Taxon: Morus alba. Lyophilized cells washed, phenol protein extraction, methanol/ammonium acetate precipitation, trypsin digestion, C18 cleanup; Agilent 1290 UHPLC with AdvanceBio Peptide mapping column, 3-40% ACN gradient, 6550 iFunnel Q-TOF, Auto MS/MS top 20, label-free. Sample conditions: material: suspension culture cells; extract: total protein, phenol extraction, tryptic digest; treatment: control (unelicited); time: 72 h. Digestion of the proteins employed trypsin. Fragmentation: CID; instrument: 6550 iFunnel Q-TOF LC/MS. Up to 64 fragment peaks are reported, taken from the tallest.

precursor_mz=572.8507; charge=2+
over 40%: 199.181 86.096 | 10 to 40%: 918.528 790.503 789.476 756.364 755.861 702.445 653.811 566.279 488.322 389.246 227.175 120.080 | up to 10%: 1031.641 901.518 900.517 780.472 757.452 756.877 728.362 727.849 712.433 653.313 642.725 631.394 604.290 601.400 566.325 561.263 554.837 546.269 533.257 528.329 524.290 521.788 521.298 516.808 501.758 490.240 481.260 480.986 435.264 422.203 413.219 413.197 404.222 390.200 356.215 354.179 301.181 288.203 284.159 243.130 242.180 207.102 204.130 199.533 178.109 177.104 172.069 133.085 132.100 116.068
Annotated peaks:
ion	m/z
imm. L/I	86.096
a2	199.181
b2	227.175
internal IE	243.130
y2	288.203
b3	356.215
y3	389.246
y4	488.322
y5	601.400
y6	702.445
y7	789.476
y8-H2O	900.517
y8	918.528
Call: LIESTLVTIR
Reliability: 99%
Competing matches: none close
Mass error: +0.5 ppm
Matched intensity: 48%
Cleavages seen: 7 of 9
Observed mass: 1143.687 Da